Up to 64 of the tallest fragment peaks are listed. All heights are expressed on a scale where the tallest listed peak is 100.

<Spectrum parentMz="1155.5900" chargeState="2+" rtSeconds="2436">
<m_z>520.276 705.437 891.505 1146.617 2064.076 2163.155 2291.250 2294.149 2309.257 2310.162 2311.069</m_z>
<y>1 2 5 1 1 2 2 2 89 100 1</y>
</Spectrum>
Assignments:
y5 520.276
Proposed sequence: IEQALN[Deamidated]FAYKNPTANISASQK via the M+1 peak 25%; IEQ[Deamidated]ALNFAYKNPTAN[Deamidated]ISASQK 5%; IEQ[Deamidated]ALN[Deamidated]FAYKNPTANISASQK 5%; IEQ[Deamidated]ALNFAYKNPTANISASQK via the M+1 peak 5%

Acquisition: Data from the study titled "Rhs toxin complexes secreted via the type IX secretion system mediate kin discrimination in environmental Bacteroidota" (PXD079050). Sampled organism(s): Chryseobacterium nematophagum. Sample conditions: material: culture supernatant (secreted proteins); genotype: wild type; time: overnight culture; extract: TCA precipitation. Digest: trypsin. Data acquired on timsTOF HT.